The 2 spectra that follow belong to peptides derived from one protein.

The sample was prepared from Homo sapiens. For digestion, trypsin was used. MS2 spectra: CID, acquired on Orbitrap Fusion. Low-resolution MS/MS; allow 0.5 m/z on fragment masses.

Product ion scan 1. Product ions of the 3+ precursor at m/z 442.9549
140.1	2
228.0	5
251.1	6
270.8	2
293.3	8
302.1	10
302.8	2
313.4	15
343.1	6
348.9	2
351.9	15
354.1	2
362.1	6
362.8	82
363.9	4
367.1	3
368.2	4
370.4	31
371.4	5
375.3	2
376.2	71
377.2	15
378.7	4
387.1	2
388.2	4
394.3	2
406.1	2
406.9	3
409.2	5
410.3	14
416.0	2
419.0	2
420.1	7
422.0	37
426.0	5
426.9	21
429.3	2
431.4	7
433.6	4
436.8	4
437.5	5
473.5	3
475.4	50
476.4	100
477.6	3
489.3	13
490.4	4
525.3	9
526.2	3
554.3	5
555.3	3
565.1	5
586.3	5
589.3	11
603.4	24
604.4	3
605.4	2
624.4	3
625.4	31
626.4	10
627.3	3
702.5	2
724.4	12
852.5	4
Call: [TMT6plex]-AGPVAVQVK[TMT6plex] (0.99)
What each peak is: y1 +K[TMT6plex] at 376.2 | y2 +V at 475.4 | y3 +Q at 603.4 | y3(2+) at 302.1 | y4 +V at 702.5 | y4(2+) at 351.9 | y6(2+) +VA at 436.8 | b4 at 554.3 | b5 +A at 625.4 | b5(2+) at 313.4 | b6 +V at 724.4 | b6(2+) at 362.8 | b7 +Q at 852.5 | b7(2+) at 426.9 | b8(2+) +V at 476.4 | y3-17 at 586.3 | y1+i at 377.2 | b4+i at 555.3 | y3+i at 604.4 | b5+i at 626.4

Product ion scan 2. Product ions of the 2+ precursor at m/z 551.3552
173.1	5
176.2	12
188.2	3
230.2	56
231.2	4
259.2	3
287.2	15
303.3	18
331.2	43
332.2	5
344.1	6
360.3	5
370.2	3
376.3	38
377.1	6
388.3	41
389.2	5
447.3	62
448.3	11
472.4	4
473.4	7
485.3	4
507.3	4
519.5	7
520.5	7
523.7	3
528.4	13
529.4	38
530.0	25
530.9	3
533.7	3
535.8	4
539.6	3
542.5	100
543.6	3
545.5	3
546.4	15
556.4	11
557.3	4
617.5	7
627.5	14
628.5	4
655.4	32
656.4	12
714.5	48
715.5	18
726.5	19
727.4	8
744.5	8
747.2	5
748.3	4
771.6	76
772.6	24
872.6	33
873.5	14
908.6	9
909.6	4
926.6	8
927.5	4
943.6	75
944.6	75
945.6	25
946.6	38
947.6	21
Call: [TMT6plex]-TGPAVAK[TMT6plex] (0.99)
What each peak is: y1 +K[TMT6plex] at 376.3 | y2 +A at 447.3 | y3 +V at 546.4 | y4 +A at 617.5 | y5 +P at 714.5 | y6 +G at 771.6 | b1 +[TMT6plex]-T at 331.2 | b2 +G at 388.3 | b3 +P at 485.3 | b4 +A at 556.4 | b5 +V at 655.4 | b6 +A at 726.5 | y3-17 at 529.4 | b2-18 at 370.2 | a1 at 303.3 | a2 at 360.3 | a5 at 627.5 | y3-18 or a4 at 528.4 | precursor-18(2+) at 542.5 | y1+i at 377.1 | b2+i at 389.2 | y2+i at 448.3 | b4+i at 557.3 | b5+i at 656.4 | y5+i at 715.5 | b6+i at 727.4 | y6+i at 772.6

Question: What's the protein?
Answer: Treacle protein (TCOF1, Q13428).

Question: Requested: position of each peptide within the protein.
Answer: TGPAVAK (394-400), AGPVAVQVK (592-600).

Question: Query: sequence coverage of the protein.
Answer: 16 of 1488 residues covered (1%).